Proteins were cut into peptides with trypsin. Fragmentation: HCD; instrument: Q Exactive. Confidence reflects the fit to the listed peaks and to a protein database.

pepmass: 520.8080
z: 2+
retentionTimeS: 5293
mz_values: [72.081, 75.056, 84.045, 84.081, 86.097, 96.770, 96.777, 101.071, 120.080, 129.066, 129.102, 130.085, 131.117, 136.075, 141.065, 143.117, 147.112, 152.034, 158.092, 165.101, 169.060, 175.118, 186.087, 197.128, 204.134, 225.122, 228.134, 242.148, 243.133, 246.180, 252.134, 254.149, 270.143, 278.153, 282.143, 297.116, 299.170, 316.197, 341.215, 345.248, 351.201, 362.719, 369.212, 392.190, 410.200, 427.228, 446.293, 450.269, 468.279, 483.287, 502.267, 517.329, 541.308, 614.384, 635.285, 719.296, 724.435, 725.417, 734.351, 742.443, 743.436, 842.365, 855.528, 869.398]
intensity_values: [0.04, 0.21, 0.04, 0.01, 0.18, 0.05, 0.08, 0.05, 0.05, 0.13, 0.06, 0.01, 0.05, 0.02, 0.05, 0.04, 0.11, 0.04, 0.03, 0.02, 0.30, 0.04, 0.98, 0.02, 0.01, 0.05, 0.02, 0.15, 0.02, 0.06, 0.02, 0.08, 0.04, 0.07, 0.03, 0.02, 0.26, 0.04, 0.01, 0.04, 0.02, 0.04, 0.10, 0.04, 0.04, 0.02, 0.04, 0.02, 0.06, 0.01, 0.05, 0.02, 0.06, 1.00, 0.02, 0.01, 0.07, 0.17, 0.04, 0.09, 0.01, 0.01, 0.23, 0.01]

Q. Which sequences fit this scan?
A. GQLQPATVVK
Conf.: high
Alternatives: n/a

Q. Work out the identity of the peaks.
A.
72.081 → immonium V
84.045 → immonium Q-NH3
84.081 → immonium K-NH3
86.097 → immonium L/I
101.071 → immonium Q
129.102 → y1-H2O
130.085 → y1-NH3
147.112 → y1
158.092 → a2
169.060 → b2-NH3
186.087 → b2
242.148 → internal QL
246.180 → y2
252.134 → internal PAT-H2O
270.143 → internal PAT
282.143 → b3-NH3
299.170 → b3
345.248 → y3
362.719 → y7-H2O++
369.212 → internal PATV
410.200 → b4-NH3
427.228 → b4
446.293 → y4
468.279 → internal PATVV
483.287 → y9-H2O++
517.329 → y5
614.384 → y6
724.435 → y7-H2O
725.417 → y7-NH3
742.443 → y7
855.528 → y8

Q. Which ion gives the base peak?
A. The identity of the m/z 614.384 peak is y6: the last 6 residues (PATVVK), charge 1+.